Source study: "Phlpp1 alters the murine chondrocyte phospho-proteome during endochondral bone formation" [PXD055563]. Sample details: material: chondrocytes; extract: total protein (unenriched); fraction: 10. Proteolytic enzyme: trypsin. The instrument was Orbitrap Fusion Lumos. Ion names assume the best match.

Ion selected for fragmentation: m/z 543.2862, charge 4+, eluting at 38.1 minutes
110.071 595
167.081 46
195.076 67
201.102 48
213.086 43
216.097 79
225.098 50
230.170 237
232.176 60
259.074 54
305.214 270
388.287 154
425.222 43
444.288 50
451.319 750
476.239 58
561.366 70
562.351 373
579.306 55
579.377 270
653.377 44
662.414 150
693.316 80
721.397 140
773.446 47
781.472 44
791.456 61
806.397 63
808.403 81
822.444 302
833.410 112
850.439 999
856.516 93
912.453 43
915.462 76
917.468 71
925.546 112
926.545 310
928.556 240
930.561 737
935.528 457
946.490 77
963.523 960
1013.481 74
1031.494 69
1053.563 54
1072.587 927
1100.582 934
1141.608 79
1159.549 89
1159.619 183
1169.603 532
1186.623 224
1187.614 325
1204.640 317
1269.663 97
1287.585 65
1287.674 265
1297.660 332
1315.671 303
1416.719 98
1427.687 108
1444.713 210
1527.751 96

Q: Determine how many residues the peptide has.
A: Peptide length = 12 residues.

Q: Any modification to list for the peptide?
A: Yes. Present: a TMTpro tag on the N-terminus, oxidation on M10 and a TMTpro tag on K12.

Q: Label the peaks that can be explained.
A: {"immonium H": 110.071, "int. SQ": 216.097, "int. HS": 225.098, "tag ion": 305.214, "y1+": 451.319, "y2-H2O+": 561.366, "y2-NH3+": 562.351, "y2+": 579.377, "y3-CH4SO+": 662.414, "b3+": 721.397, "y4-CH4SO+": 791.456, "a4+": 822.444, "b4-NH3+": 833.410, "b4+": 850.439, "a5+": 935.528, "b5-NH3+": 946.490, "b5+": 963.523, "a6+": 1072.587, "b6+": 1100.582, "a7+": 1159.619, "b7-H2O+": 1169.603, "b7+": 1187.614, "a8+": 1287.674, "b8-H2O+": 1297.660, "b8+": 1315.671, "a9+": 1416.719, "b9-NH3+": 1427.687, "b9+": 1444.713, "b10-CH4SO+": 1527.751}

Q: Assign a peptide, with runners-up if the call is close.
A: (+304.21)-RMEELHSQEM(+15.99)QK(+304.21)
Estimated confidence: 0.99
Other candidates: none found

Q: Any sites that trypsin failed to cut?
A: The peptide has 1, after R1.

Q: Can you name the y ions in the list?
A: y1 and y2.